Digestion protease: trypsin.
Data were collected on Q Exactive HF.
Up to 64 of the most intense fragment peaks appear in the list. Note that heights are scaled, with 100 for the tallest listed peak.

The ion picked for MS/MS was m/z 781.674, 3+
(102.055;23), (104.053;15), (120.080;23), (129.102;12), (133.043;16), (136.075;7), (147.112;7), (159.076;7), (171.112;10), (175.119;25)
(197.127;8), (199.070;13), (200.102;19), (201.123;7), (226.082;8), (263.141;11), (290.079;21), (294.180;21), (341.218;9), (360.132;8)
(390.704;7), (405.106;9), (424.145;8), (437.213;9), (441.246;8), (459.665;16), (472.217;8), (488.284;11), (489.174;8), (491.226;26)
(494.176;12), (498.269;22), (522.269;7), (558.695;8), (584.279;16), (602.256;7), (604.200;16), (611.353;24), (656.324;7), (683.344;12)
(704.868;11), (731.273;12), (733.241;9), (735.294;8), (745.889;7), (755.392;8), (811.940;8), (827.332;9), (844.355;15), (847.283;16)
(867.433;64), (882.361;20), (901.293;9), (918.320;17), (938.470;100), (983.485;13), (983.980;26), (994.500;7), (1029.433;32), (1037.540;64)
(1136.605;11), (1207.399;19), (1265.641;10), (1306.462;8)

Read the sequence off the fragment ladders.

Precursor: m/z 781.674; charge: 3+; neutral mass: 2342.000 Da.

Reading from the C-terminal end, the y series starts at water plus a proton (19.018):
y1 175.119: +156.101 = R
y3 437.213: +262.094 = a gap consistent with D + F, or M + M
y4 584.279: +147.066 = F
y5 683.344: +99.065 = V
y7 867.433: +184.089 = a gap consistent with P + S
y8 938.470: +71.037 = A
y9 1037.540: +99.070 = V
y10 1136.605: +99.065 = V
y11 1265.641: +129.036 = E
Subtract the last y ion from the whole peptide (MH+): 1077.37 = unidentified residues

The b series is read from the N-terminus and starts from a proton (1.007):
b2 200.102: +199.095 = a gap consistent with A + Q
b3 360.132: +160.030 = C(+57.02)
b4 489.174: +129.042 = E
b5 604.200: +115.026 = D
b6 733.241: +129.041 = E
b7 847.283: +114.042 = N
b8 918.320: +71.037 = A
b10 1207.399: +289.079 = a gap consistent with C(+57.02) + E
b11 1306.462: +99.063 = V

b 918.320 plus y 1265.641 differs from the neutral mass plus two protons by 160.05 = C(+57.02)

The steps fix [199.095 Da]C[Carbamidomethyl]EDENAC[Carbamidomethyl]EVVA[184.089 Da]VF[262.094 Da]R, where a mass stands for residues that they leave open.

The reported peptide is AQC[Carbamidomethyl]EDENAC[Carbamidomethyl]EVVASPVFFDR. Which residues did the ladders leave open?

199.095: AQ, 199.096 by calculation
184.089: SP, 184.085 by calculation
262.094: FD, 262.095 by calculation
Peptide mass: 2341.994 Da (calculated).

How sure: very strong, 99%
Peak annotations:
| m/z | ion |
|---|---|
| 102.06 | imm E |
| 120.08 | imm F |
| 133.04 | imm C(cam) |
| 159.08 | internal-AS |
| 171.11 | internal-VA |
| 175.12 | y1 |
| 197.13 | internal-PV |
| 200.10 | b2 |
| 290.08 | internal-C[Carbamidomethyl]E |
| 360.13 | b3 |
| 390.70 | y6^2 |
| 405.11 | internal-C[Carbamidomethyl]ED |
| 437.21 | y3 |
| 489.17 | b4 |
| 584.28 | y4 |
| 604.20 | b5 |
| 683.34 | y5 |
| 733.24 | b6 |
| 847.28 | b7 |
| 867.43 | y7 |
| 901.29 | b8-NH3 |
| 918.32 | b8 |
| 938.47 | y8 |
| 1037.54 | y9 |
| 1136.61 | y10 |
| 1207.40 | b10 |
| 1265.64 | y11 |
| 1306.46 | b11 |